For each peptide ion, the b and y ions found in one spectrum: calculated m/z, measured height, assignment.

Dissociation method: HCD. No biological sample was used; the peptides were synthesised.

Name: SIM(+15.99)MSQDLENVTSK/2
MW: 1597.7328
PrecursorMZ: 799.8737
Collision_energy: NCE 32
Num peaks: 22
147.1128 16 y1
201.1234 50 b2
234.1448 33 y2
335.1925 69 y3
348.1588 100 b3
434.2609 18 y4
479.1992 6 b4
548.3038 39 y5
560.7776 1 y10++
566.2313 5 b5
677.3464 33 y6
699.8156 8 y12++
790.4305 29 y7
809.3168 2 b7
905.4575 41 y8
1033.5160 30 y9
1051.4435 1 b9
1120.5481 76 y10
1165.4863 1 b10
1251.5885 47 y11
1264.5548 2 b11
1398.6239 10 y12

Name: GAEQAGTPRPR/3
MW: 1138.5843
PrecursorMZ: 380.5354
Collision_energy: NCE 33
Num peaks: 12
129.0659 72 b2
175.1190 65 y1
258.1085 15 b3
263.1664 23 y4++
272.1717 33 y2
342.2010 47 y6++
377.7196 100 y7++
441.7488 55 y8++
506.2701 78 y9++
525.3256 15 y4
683.3947 11 y6
754.4318 13 y7

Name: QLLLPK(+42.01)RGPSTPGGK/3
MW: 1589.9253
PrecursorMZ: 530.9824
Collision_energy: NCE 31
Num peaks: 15
147.1128 2 y1
204.1343 2 y2
242.1499 4 b2
261.1557 1 y3
355.2340 3 b3
358.2085 11 y4
428.7354 1 y9++
513.7881 2 y10++
562.3146 100 y11++
618.8566 25 y12++
675.3986 26 y13++
700.3624 2 y8
722.9172 2 b14++
731.9407 3 y14++
1123.6218 6 y11

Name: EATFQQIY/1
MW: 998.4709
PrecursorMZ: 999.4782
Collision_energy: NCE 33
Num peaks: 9
182.0812 48 y1
201.0870 30 b2
295.1652 24 y2
302.1347 100 b3
423.2238 10 y3
449.2031 31 b4
577.2617 60 b5
705.3203 49 b6
818.4043 16 b7

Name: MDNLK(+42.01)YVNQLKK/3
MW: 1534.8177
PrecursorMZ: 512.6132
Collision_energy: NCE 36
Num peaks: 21
147.1128 28 y1
247.0747 34 b2
275.2078 31 y2
315.7003 2 y5++
361.1176 37 b3
365.2345 3 y6++
388.2918 18 y3
446.7662 3 y7++
474.2017 22 b4
516.3504 12 y4
531.8190 19 y8++
588.3610 10 y9++
630.3933 64 y5
644.3073 13 b5
645.3824 3 y10++
702.8959 5 y11++
729.4617 57 y6
807.3705 2 b6
892.5251 100 y7
1062.6306 45 y8
1175.7147 6 y9

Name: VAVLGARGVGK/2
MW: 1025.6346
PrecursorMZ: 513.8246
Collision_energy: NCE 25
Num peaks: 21
147.1128 6 y1
171.1128 50 b2
204.1343 16 y2
270.1812 67 b3
322.6956 1 y7++
360.2242 4 y4
379.2376 22 y8++
383.2653 11 b4
428.7718 100 y9++
440.2867 2 b5
464.2903 44 y10++
516.3253 3 y5
587.3624 9 y6
644.3839 79 y7
667.4250 3 b7
724.4464 2 b8
757.4679 55 y8
823.5148 13 b9
856.5363 22 y9
880.5363 5 b10
927.5734 5 y10

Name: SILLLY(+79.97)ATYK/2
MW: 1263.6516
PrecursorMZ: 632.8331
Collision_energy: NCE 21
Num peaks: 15
147.1128 4 y1
201.1234 72 b2
310.1761 6 y2
314.2074 82 b3
411.2238 2 y3
427.2915 39 b4
476.2330 16 y7++
482.2609 8 y4
532.7750 85 y8++
540.3755 15 b5
725.2906 61 y5
838.3746 100 y6
951.4587 93 y7
1064.5427 68 y8
1118.5533 2 b9

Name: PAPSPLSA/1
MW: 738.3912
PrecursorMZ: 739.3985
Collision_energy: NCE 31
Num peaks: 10
169.0972 19 b2
177.0870 3 y2
266.1499 7 b3
353.1819 29 b4
387.2238 100 y4
474.2558 14 y5
563.3188 9 b6
571.3086 97 y6
642.3457 14 y7
650.3508 7 b7

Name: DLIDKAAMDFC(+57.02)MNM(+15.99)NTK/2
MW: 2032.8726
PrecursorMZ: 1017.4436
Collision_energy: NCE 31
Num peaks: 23
229.1183 100 b2
248.1605 9 y2
342.2024 36 b3
362.2034 18 y3
457.2293 27 b4
509.2388 9 y4
623.2817 27 y5
656.3614 73 b6
727.3985 45 b7
754.3222 9 y6
789.3326 55 y13++
846.8461 36 y14++
858.4390 27 b8
903.3881 9 y15++
914.3528 36 y7
959.9301 18 y16++
973.4659 45 b9
1061.4213 55 y8
1120.5343 9 b10
1176.4482 55 y9
1307.4888 55 y10
1378.5259 82 y11
1449.5630 73 y12

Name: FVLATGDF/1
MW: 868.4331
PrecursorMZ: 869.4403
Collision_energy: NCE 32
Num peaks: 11
166.0863 13 y1
247.1441 100 b2
281.1132 22 y2
338.1347 9 y3
360.2282 61 b3
431.2653 14 b4
439.1823 20 y4
510.2195 11 y5
532.3130 4 b5
623.3035 7 y6
704.3614 3 b7

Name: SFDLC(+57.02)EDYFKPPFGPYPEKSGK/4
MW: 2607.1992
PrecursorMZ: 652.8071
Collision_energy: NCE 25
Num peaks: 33
147.1128 4 y1
204.1343 2 y2
235.1077 25 b2
323.1819 4 y6++
350.1347 22 b3
419.2613 2 y4
435.2276 2 y12+++
453.2400 2 y8++
463.2187 2 b4
481.7507 3 y9++
548.3038 1 y5
581.3031 3 y15+++
603.8113 2 y11++
619.6454 2 y16+++
645.3566 14 y6
652.3377 100 y12++
662.6596 3 y17+++
701.8029 2 b11++
716.0032 47 y18+++
753.6979 16 y19+++
789.9194 15 y14++
792.0402 63 y20+++
808.4199 2 y7
841.0630 3 y21+++
852.3741 3 b14++
867.3189 2 b7
871.4510 11 y15++
905.4727 3 y8
928.9645 14 y16++
962.4942 4 y9
993.4858 15 y17++
1073.5011 7 y18++
1303.6681 2 y12